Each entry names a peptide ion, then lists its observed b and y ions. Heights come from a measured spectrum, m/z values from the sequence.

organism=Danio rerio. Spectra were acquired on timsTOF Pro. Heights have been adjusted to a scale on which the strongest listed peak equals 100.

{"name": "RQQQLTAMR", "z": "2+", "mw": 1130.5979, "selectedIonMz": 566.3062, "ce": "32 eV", "peak_mz": [975.504,957.493,847.445,826.453,755.416,719.387,654.368,591.328,541.284,478.244,413.226,377.197,306.159,285.167], "height": [82,31,77,68,61,70,31,79,65,100,87,49,25,37], "ann": ["y(8)","b(8)","y(7)","b(7)","b(6)","y(6)","b(5)","y(5)","b(4)","y(4)","b(3)","y(3)","y(2)","b(2)"]}

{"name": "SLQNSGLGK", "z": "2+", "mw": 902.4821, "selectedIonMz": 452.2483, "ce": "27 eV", "peak_mz": [703.373,575.315,530.257,461.272,443.225,374.240,329.182,317.218,204.134,201.123], "height": [92,83,33,100,8,44,19,8,46,22], "ann": ["y(7)","y(6)","b(5)","y(5)","b(4)","y(4)","b(3)","y(3)","y(2)","b(2)"]}

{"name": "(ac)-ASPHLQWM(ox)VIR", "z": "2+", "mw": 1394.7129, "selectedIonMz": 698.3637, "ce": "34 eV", "peak_mz": [1221.609,1195.641,1108.524,1098.588,1009.456,961.529,862.421,848.445,720.386,676.341,548.283,534.307,435.199,387.271,298.140,288.203], "height": [53,20,10,9,25,40,34,61,85,23,100,33,97,42,43,55], "ann": ["b(10)","y(9)","b(9)","y(8)","b(8)","y(7)","b(7)","y(6)","y(5)","b(6)","b(5)","y(4)","b(4)","y(3)","b(3)","y(2)"]}

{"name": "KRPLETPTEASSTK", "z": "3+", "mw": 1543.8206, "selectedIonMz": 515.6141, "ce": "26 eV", "peak_mz": [921.452,820.405,725.430,723.352,708.870,624.383,622.304,495.340,493.262,422.225,411.745,410.706,382.256,363.219], "height": [22,27,31,100,85,60,46,56,47,67,70,74,74,90], "ann": ["y(9)","y(8)","b(6)","y(7)","y(13)++","b(5)","y(6)","b(4)","y(5)","y(4)","b(7)++","y(8)++","b(3)","b(6)++"]}

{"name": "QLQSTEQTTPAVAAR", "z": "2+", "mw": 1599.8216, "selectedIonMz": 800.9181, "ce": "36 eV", "peak_mz": [1359.686,1355.680,1284.643,1231.628,1144.596,1043.548,1017.485,916.437,914.505,815.389,786.447,687.331,685.399,584.352,558.288,487.299,457.241,416.262,370.208,317.193,246.156,242.150], "height": [27,4,4,19,12,17,4,5,45,13,30,26,36,100,10,5,25,14,38,43,23,24], "ann": ["y(13)","b(13)","b(12)","y(12)","y(11)","y(10)","b(9)","b(8)","y(9)","b(7)","y(8)","b(6)","y(7)","y(6)","b(5)","y(5)","b(4)","y(4)","b(3)","y(3)","y(2)","b(2)"]}

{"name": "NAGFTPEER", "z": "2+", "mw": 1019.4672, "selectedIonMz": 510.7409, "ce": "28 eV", "peak_mz": [906.432,835.394,778.373,717.320,631.305,588.278,530.257,491.225,433.204,390.177,304.162,243.109], "height": [31,68,18,18,71,18,100,16,25,12,29,39], "ann": ["y(8)","y(7)","y(6)","b(7)","y(5)","b(6)","y(4)","b(5)","y(3)","b(4)","y(2)","b(3)"]}

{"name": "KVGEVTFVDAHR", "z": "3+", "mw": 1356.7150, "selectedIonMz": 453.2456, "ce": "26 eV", "peak_mz": [845.426,761.419,744.379,615.317,614.351,597.310,537.272,513.303,498.242,414.235,383.215,257.155], "height": [24,16,47,22,42,80,49,16,45,100,67,58], "ann": ["y(7)","b(7)","y(6)","y(11)++","b(6)","y(5)","y(9)++","b(5)","y(4)","b(4)","y(3)","b(5)++"]}

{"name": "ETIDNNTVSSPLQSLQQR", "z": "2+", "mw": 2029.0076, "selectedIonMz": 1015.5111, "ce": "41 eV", "peak_mz": [1343.728,1271.611,1143.612,1061.475,1056.580,974.443,969.548,887.411,872.495,788.342,759.411,687.294,631.352,573.251,544.320,459.209,431.236,303.178], "height": [28,44,31,15,76,56,17,18,32,33,49,46,67,28,33,19,100,36], "ann": ["y(12)","b(12)","y(10)","b(10)","y(9)","b(9)","y(8)","b(8)","y(7)","b(7)","y(6)","b(6)","y(5)","b(5)","y(4)","b(4)","y(3)","y(2)"]}